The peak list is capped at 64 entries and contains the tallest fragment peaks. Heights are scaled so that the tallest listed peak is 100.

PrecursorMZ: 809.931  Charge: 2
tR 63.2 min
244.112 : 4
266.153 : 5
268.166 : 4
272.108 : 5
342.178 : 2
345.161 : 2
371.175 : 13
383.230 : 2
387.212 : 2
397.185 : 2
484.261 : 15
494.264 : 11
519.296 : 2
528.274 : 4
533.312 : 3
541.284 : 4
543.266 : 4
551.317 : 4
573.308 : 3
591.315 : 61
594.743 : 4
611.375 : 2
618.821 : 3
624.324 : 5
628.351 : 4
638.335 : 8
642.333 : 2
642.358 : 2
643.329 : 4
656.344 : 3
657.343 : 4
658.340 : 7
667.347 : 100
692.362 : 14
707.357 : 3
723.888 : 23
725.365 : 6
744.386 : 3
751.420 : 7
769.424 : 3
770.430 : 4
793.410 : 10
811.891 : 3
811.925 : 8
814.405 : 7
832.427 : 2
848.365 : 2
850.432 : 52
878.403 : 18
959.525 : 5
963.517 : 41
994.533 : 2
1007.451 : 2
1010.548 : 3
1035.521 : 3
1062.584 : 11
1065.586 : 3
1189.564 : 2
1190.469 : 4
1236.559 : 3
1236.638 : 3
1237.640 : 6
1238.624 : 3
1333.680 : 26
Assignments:
494.264,y4
591.315,y5 +P
692.362,y6 +T
793.410,y7 +T
850.432,y8 +G
963.517,y9 +L
1062.584,y10 +V
1236.638,y11 +C[+71.0371]
618.821,y11^2+
1333.680,y12 +P
667.347,y12^2+
723.888,y13^2+ +L
383.230,b4
656.344,b6 +C[+71.0371]V
769.424,b7 +L
573.308,y5-H2O
832.427,y8-H2O
658.340,y12-H2O^2+
268.166,b3-H2O
638.335,b6-H2O
751.420,b7-H2O
628.351,a6
244.112,int. PC[+71.0371]-CO
272.108,int. PC[+71.0371]
371.175,int. PC[+71.0371]V
484.261,int. LPC[+71.0371]V
541.284,int. PC[+71.0371]VLG
642.333,int. PC[+71.0371]VLGT
Hits:
1) ATLPC[+71.0371]VLGTTPPSYK (very high)
PTMs: propionamide on C5; Calculated monoisotopic mass: 1617.8436 Da; Matched intensity: 76%; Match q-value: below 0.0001; From protein: Hyaluronan and proteoglycan link protein 2 (HAPLN2, Q9GZV7); Taxon: Homo sapiens; Neutral mass: 1617.847 Da; Specificity: one end was not made by the enzyme; Residues whose order the peaks leave open: A1-T2, P12-K15

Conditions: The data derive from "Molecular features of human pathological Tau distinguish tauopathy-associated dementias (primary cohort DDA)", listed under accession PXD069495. The sample was obtained from Homo sapiens. Recorded for this sample: material: cerebral cortex; clinical group: Alzheimer disease; extract: sarkosyl-insoluble fraction. Proteolysis was carried out with trypsin. Acquisition instrument: timsTOF Pro.